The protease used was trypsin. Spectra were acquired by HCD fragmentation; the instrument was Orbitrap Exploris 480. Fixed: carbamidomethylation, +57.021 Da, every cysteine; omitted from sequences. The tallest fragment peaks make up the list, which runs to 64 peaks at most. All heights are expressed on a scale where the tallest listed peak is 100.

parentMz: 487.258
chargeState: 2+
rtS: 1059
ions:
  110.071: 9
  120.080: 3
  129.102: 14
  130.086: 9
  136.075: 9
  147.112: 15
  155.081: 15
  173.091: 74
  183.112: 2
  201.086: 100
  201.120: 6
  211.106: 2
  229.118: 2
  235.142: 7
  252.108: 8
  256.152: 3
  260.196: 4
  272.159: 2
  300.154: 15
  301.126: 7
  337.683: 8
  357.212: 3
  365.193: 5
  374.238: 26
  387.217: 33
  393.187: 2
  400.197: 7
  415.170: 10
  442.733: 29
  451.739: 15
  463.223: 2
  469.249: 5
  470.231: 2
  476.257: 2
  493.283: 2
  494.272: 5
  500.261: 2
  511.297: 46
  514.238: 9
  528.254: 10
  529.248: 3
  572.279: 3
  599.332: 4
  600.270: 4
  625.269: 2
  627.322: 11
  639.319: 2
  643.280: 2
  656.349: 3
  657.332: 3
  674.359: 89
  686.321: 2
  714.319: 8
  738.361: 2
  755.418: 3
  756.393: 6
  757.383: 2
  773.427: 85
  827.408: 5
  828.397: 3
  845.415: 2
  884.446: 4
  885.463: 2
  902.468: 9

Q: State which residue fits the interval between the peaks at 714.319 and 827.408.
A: Spacing 113.089 -> leucine or isoleucine (L/I), residue mass 113.084.

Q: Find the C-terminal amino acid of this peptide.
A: Residue: lysine (K).

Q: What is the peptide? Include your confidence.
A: AEVYHNLK
Conf.: 0.99

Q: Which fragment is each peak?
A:
y1	147.112
y2	260.196
y3	374.238
y4	511.297
y4^2	256.152
y5	674.359
y5^2	337.683
y6	773.427
y6^2	387.217
y7	902.468
y7^2	451.739
b2	201.086
b3	300.154
b5	600.270
b6	714.319
b7	827.408
y1-18	129.102
y1-17	130.086
y3-17	357.212
y4-18	493.283
y4-17	494.272
y5-17	657.332
y7-18^2	442.733
a2	173.091
a3	272.159
a5	572.279
a6	686.321
int EV-18	211.106
int EV	229.118
int HN	252.108
int YH	301.126
int HNL	365.193
int VYH	400.197
int YHN	415.170
int VYHN	514.238
int YHNL	528.254
H immonium	110.071
Y immonium	136.075